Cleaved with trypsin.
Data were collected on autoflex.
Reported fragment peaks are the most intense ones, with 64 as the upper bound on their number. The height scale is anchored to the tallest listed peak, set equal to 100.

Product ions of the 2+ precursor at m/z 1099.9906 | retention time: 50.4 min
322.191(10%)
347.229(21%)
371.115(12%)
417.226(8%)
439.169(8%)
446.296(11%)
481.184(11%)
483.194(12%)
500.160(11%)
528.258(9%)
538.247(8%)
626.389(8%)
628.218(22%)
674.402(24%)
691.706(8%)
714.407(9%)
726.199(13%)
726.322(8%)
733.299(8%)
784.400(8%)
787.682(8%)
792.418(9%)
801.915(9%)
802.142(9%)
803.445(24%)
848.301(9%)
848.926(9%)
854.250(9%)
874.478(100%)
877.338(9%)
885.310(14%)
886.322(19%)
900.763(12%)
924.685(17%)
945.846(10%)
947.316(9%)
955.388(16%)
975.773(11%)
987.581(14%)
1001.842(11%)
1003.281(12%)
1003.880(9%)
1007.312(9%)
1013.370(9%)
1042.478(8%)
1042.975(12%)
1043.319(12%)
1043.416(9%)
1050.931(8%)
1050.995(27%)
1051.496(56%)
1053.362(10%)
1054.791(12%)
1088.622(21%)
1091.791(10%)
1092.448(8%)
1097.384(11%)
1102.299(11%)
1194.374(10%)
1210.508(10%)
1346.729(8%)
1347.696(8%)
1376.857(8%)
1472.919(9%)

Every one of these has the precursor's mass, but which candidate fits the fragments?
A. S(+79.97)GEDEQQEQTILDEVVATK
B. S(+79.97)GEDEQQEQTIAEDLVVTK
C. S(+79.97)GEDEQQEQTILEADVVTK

Candidate B. Matched ions (b and y): 5 for A, 9 for B and 7 for C.

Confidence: very high
Assignments: 347.229: y3 | 371.115: b4-H3PO4 | 446.296: y4 | 500.160: b5-H3PO4 | 628.218: b6-H3PO4 | 674.402: y6 | 726.199: b6 | 792.418: y14-H2O^2 | 803.445: y7 | 854.250: b7 | 874.478: y8 | 885.310: b8-H3PO4 | 987.581: y9 | 1013.370: b9-H3PO4 | 1050.995: p-H3PO4^2 | 1051.496: p-H3PO4^2 isotope | 1088.622: y10 | 1194.374: b10-H2O